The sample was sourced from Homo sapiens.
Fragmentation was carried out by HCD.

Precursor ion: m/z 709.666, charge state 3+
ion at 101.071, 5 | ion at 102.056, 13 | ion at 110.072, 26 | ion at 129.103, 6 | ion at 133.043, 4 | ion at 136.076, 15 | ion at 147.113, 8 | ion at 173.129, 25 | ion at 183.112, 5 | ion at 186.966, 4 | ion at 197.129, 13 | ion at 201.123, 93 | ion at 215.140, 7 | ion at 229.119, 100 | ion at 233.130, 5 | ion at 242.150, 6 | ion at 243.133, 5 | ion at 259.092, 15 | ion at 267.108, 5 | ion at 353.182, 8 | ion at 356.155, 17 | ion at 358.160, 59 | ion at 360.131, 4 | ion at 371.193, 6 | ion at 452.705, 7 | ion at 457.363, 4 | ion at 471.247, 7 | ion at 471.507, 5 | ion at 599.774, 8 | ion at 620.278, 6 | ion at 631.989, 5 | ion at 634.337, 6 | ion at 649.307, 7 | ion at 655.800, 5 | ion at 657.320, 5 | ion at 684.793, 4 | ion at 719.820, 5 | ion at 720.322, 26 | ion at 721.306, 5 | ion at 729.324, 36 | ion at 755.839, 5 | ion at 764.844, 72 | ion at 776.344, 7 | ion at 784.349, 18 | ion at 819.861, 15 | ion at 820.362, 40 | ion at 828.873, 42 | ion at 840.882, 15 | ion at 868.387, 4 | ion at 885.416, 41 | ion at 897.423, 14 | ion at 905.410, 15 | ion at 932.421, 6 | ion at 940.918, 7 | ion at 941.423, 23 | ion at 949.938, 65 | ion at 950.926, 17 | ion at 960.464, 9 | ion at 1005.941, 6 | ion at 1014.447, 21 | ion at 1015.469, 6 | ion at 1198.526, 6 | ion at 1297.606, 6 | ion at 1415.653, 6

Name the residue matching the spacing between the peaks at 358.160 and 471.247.
The gap is 113.087, which matches leucine or isoleucine (L/I), residue mass 113.084.

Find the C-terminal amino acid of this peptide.
That is alanine (A).

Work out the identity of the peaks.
{"356.155": "y3 +HEA", "897.423": "y7", "1198.526": "y10 +ETA", "599.774": "y10++", "1297.606": "y11 +V", "649.307": "y11++", "729.324": "y12++ +C(+57.02)", "764.844": "y13++ +A", "828.873": "y14++ +Q", "885.416": "y15++ +L", "949.938": "y16++ +E", "1014.447": "y17++ +E", "229.119": "b2 +VE", "358.160": "b3 +E", "471.247": "b4 +L", "720.322": "y12-H2O++", "755.839": "y13-H2O++", "819.861": "y14-H2O++", "820.362": "y14-NH3++", "940.918": "y16-H2O++", "941.423": "y16-NH3++", "1005.941": "y17-NH3++", "201.123": "a2", "215.140": "int. EL-CO", "242.150": "int. LQ", "243.133": "int. EL", "259.092": "int. EE", "267.108": "int. HE", "353.182": "int. ELQ-H2O", "360.131": "int. QAC(+57.02)", "371.193": "int. ELQ", "101.071": "imm Q", "102.056": "imm E", "110.072": "imm H", "133.043": "imm C(cam)"}

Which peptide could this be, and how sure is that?
VEELQAC(+57.02)VETARQEQHEA (very high)

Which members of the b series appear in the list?
b2, b3 and b4.

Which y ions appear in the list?
y3, y7, y10, y11, y12, y13, y14, y15, y16 and y17.

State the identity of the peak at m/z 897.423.
For m/z 897.423, the assignment is y7: the last 7 residues (RQEQHEA), charge 1+.